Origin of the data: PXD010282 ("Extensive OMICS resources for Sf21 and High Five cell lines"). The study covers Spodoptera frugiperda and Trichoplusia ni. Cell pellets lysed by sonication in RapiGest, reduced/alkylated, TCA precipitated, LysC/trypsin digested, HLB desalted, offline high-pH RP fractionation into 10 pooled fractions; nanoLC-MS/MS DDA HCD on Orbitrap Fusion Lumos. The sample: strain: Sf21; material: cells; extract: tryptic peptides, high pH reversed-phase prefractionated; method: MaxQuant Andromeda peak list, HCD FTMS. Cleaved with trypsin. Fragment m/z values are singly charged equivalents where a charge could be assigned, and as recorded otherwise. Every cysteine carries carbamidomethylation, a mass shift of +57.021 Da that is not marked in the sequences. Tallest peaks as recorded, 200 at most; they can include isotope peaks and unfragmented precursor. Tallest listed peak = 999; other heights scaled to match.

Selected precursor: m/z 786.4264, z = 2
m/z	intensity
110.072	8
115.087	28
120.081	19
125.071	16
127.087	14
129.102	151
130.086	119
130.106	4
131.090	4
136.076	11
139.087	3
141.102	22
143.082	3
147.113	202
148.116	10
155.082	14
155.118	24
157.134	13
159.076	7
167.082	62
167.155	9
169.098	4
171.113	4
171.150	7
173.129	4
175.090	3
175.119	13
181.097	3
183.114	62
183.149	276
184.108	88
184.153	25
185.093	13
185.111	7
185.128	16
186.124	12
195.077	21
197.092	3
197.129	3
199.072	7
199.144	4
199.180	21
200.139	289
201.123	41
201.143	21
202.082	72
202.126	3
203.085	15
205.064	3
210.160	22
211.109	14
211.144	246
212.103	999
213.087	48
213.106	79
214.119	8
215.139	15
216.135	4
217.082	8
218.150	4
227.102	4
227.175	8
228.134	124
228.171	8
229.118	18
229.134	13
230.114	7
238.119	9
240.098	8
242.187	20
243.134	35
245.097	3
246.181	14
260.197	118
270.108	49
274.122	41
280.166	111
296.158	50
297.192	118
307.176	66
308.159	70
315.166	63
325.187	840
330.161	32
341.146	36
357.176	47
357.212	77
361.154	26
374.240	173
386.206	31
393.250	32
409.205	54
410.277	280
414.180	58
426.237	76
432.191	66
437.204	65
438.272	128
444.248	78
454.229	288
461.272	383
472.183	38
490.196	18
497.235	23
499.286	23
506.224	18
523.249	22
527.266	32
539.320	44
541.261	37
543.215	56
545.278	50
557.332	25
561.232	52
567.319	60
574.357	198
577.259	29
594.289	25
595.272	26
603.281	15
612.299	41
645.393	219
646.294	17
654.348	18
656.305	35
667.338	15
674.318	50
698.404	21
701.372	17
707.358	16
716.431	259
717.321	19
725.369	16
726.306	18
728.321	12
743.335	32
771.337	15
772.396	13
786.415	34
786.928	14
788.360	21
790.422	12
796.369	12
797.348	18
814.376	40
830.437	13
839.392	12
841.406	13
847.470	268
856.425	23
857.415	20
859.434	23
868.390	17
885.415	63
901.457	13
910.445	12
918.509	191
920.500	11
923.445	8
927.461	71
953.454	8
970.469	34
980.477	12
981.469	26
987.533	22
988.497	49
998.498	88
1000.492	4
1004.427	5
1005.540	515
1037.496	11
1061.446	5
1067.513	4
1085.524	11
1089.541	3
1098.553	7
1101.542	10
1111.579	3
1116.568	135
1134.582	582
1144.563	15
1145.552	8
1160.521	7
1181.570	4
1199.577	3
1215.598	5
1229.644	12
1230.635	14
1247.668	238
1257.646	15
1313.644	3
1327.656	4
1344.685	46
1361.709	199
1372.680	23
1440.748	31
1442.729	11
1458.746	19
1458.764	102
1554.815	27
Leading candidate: LPNIESAMAALSNLK
How sure: firm, 99%
Molecular formula: C68H118N18O22S | Precursor mass error: -0.4 ppm | Intensity explained: 79% | Cleavages seen: 14 of 14 | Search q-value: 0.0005 | Precursor neutral mass: 1570.838 Da
Peak labels: 212.103 [int(PN)]; 325.187 [b3]; 1134.582 [y11]; 1005.540 [y10]; 461.272 [y4]; 200.139 [int(NI-CO)]; 454.229 [int(PNIE)]; 410.277 [a4]; 183.149 [a2]; 847.470 [y8]; 716.431 [y7]; 211.144 [b2]; 1247.668 [y12]; 645.393 [y6]; 147.113 [y1]; 1361.709 [y13]; 574.357 [y5]; 918.509 [y9]; 374.240 [y3]; 129.102 [y1-H2O]; 1116.568 [y11-H2O]; 438.272 [b4]; 228.134 [int(NI)]; 130.086 [y1-NH3]; 297.192 [a3]; 260.197 [y2]; 1458.764 [y14]; 998.498 [b10]; 184.108 [int(PN-CO)]; 213.106 [int(PN) 13C]; 444.248 [y4-NH3]; 357.212 [y3-NH3]; 202.082 [int(SN)]; 927.461 [b9]; 308.159 [b3-NH3]; 307.176 [b3-H2O]; 315.166 [int(LSN)]; 183.114 [int(LS-H2O)]; 567.319 [b5]; 357.176 [int(NIE)]; 1344.685 [y13-NH3]; 539.320 [a5]; 612.299 [int(PNIESA)]; 201.123 [int(LS)]; 274.122 [int(AMA)]; 541.261 [int(PNIES)]; 243.134 [int(IE)]; 386.206 [int(ALSN)]; 1440.748 [y14-H2O]; 115.087 [int(AA-CO)]; 361.154 [int(SAMA)]; 981.469 [b10-NH3]; 184.153 [a2 13C]; 557.332 [y5-NH3]; 856.425 [b8]; 987.533 [y10-H2O]; 201.143 [int(NI-CO) 13C]; 242.187 [y2-H2O]; 654.348 [b6]; 185.128 [int(AL)]; 203.085 [int(AM)]; 215.139 [int(IE-CO)]; 1230.635 [y12-NH3]; 157.134 [int(AL-CO)]; 830.437 [y8-NH3]; 839.392 [b8-NH3]; 148.116 [y1 13C]; 217.082 [int(ES)]; 159.076 [int(SA)]; 199.072 [int(ES-H2O)]; 185.111 [int(PN-CO) 13C]; 173.129 [int(LS-CO)]; 131.090 [y1-NH3 13C]; 130.106 [y1-H2O 13C]; 143.082 [int(AA)]; 202.126 [int(LS) 13C]; 1111.579 [b11]; 175.090 [int(AM-CO)]